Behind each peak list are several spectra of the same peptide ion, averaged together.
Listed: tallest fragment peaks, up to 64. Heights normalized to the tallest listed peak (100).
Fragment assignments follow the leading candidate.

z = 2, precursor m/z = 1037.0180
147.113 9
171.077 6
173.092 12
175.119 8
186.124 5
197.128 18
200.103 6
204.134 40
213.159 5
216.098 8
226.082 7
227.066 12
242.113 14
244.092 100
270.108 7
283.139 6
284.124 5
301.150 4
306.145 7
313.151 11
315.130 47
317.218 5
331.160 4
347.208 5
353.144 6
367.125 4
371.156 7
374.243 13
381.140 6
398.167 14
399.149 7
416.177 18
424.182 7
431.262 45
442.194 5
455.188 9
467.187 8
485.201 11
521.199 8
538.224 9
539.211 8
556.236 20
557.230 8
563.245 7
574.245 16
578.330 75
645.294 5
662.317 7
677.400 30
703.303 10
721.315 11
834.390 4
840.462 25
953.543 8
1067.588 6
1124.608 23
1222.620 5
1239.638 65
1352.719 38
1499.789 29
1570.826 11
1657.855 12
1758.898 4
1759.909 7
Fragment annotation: 147.11 is y1, 173.09 is internal-AT, 186.12 is y2-18, 200.10 is internal-QA, 204.13 is y2, 216.10 is a2, 226.08 is b2-18, 227.07 is b2-17, 244.09 is b2, 283.14 is internal-QAT-18, 301.15 is internal-QAT, 306.15 is internal-SAF, 315.13 is b3, 317.22 is y3, 331.16 is internal-ATSA, 374.24 is y4, 398.17 is b4-18, 399.15 is b4-17, 416.18 is b4, 431.26 is y5, 485.20 is b5-18, 556.24 is b6-18, 557.23 is b6-18 iso1, 574.25 is b6, 578.33 is y6, 677.40 is y7, 703.30 is b7-18, 721.32 is b7, 840.46 is y8, 953.54 is y9, 1067.59 is y10, 1124.61 is y11, 1222.62 is y12-17, 1239.64 is y12, 1352.72 is y13, 1499.79 is y14, 1570.83 is y15, 1657.86 is y16, 1758.90 is y17, 1759.91 is y17 iso1
Sequence: DQATSAFIDGNLYVFGGIGK
Posterior probability: 99%
PTMs: none
Chemical formula: C94H141N23O30
Theoretical neutral mass: 2072.0215 Da
From protein: N-acetylneuraminate epimerase (nanM, P39371)
Species: Escherichia coli

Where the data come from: Material from Escherichia coli was analysed. Fragmentation was carried out by HCD.